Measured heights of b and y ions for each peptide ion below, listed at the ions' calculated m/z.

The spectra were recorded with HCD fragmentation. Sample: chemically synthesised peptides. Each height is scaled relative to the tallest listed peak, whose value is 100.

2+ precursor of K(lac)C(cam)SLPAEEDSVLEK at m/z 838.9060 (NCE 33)
147.113 10 y1
276.155 9 y2
389.239 7 y3
448.186 8 b3
558.775 5 y10^2
575.340 12 y5
690.367 8 y6
1019.489 4 y9
1116.542 100 y10
1229.626 10 y11
1316.658 21 y12

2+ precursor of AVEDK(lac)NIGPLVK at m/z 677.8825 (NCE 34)
147.113 40 y1
171.113 55 b2
246.181 22 y2
300.155 4 b3
359.265 3 y3
415.182 5 b4
456.318 46 y4
470.795 3 y8^2
513.340 100 y5
615.298 4 b5
626.424 34 y6
729.341 8 b6
740.466 43 y7
940.583 27 y8
1055.609 50 y9
1184.652 60 y10

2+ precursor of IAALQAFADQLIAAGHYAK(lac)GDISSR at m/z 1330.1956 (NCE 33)
175.119 43 y1
185.128 44 b2
256.166 100 b3
462.267 43 y4
634.315 32 y6
834.432 43 y7
1068.532 31 y9
1205.591 29 y10
1262.612 80 y11
1333.650 47 y12
1404.687 94 y13
1517.771 60 y14